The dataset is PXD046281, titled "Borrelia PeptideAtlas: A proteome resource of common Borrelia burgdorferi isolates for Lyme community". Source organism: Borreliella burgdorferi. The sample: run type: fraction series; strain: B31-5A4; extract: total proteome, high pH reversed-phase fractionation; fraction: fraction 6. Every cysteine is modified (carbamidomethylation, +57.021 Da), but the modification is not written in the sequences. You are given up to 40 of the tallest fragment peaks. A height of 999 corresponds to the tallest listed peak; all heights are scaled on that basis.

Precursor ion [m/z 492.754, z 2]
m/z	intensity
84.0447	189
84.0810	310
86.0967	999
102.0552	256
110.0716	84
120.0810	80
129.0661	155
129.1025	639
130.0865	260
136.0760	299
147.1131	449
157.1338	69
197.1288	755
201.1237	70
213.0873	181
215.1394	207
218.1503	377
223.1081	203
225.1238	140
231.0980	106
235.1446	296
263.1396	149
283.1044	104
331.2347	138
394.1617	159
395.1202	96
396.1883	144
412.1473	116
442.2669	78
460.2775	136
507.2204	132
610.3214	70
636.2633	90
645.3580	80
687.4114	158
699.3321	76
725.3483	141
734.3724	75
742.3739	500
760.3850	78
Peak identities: 147.1131 y1 | 218.1503 y2 | 331.2347 y3 | 460.2775 y4 | 645.3580 y6 | 760.3850 y7 | 225.1238 b2 | 129.1025 y1-18 | 130.0865 y1-17 | 201.1237 y2-17 | 442.2669 y4-18 | 742.3739 y7-18 | 507.2204 b5-18 | 636.2633 b6-18 | 84.0447 a1 | 197.1288 a2 | 84.0810 K-17 immonium | 86.0967 L/I immonium | 102.0552 E immonium
Sequences that fit:
* (pyro)-EIDGQELAK (0.99)
Intensity explained: 66%; Bonds covered: 6 of 8